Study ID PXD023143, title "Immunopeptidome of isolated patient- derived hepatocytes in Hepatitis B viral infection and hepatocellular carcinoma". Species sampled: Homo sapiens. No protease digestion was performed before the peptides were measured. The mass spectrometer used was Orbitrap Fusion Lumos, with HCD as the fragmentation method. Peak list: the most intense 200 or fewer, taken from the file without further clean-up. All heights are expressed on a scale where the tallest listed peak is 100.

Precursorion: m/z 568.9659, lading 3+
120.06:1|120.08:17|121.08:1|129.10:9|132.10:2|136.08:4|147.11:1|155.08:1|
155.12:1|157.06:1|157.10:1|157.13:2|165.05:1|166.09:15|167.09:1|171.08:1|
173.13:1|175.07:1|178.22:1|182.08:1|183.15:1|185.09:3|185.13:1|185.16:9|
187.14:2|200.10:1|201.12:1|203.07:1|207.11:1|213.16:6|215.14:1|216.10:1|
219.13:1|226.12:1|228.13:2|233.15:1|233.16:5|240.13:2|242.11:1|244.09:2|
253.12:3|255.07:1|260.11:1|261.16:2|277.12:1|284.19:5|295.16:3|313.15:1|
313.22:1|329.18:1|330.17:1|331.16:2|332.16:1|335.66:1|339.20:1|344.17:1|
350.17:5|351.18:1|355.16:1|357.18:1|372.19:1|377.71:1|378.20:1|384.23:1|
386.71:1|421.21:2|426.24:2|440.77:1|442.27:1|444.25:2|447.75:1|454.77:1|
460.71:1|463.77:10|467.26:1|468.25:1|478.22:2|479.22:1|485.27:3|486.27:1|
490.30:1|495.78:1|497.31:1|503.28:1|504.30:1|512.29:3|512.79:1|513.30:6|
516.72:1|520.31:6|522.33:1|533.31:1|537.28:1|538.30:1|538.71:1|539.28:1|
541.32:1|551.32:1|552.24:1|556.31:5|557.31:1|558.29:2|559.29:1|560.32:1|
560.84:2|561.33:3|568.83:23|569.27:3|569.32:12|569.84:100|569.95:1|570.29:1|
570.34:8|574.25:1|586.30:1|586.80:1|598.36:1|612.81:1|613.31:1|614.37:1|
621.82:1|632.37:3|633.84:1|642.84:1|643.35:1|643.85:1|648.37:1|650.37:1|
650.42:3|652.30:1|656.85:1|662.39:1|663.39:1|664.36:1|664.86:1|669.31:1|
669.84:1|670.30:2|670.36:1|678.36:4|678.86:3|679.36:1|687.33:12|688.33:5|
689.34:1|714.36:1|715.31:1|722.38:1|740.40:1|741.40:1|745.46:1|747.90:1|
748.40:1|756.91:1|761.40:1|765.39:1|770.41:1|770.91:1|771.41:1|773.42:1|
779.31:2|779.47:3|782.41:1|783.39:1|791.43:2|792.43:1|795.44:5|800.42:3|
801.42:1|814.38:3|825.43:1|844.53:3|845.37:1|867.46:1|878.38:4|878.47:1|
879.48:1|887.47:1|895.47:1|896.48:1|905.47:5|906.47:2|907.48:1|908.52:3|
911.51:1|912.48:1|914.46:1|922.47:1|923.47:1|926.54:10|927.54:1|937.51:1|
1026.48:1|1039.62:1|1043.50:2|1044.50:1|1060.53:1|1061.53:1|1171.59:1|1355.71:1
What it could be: {"SDKLNEINEKIAPSF": "near certain, 99%"}
Mass error: +1.7 ppm
Matched intensity: 26%
Cleavages seen: 13 of 14
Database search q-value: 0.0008
From protein: Carbamoyl-phosphate synthase [ammonia], mitochondrial (CPS1, P31327)
Residues: 551-565
Organism: Homo sapiens
Neutral mass: 1703.876 Da
Ions assigned: immonium F = 120.08, y1 = 166.09, b6 = 687.33, y8 = 905.47, y3 = 350.17, b6 iso1 = 688.33, b12^2 = 678.36, b12^2 iso1 = 678.86, internal-KLNE = 485.27, b7 = 800.42, y2 = 253.12, b4 = 444.25, b9 = 1043.50, b5 = 558.29, y4 = 421.21, y8 iso1 = 906.47, b4-H2O = 426.24, y7 = 791.43, b3 = 331.16, internal-LNE = 357.18, b2 = 203.07, b6-NH3^2 = 335.66, y3-H2O = 332.16, b9 iso1 = 1044.50, b14^2 = 770.41, y1 iso1 = 167.09, internal-KLNE iso1 = 486.27, y7-H2O = 773.42, b6^2 = 344.17, b7 iso1 = 801.42, y6 = 662.39, b11^2 = 642.84, b10 = 1171.59, b9-NH3 = 1026.48, y3 iso1 = 351.18, immonium F iso1 = 121.08, b8 = 914.46, b3-H2O = 313.15, y7 iso1 = 792.43, internal-NEK = 372.19, b14-H2O^2 = 761.40, b11-H2O^2 = 633.84, b6 iso2 = 689.34, b12-NH3^2 = 669.84, b14^2 iso1 = 770.91, y8 iso2 = 907.48, internal-EKIA = 442.27, b14^2 iso2 = 771.41, b5 iso1 = 559.29, b12^2 iso2 = 679.36, b6-H2O = 669.31, b11^2 iso1 = 643.35, b11^2 iso2 = 643.85, b7-NH3 = 783.39, b7-H2O = 782.41, y6 iso1 = 663.39, y8-H2O = 887.47, b12 = 1355.71, internal-KIA = 313.22, b10^2 = 586.30, a2 = 175.07, b10^2 iso1 = 586.80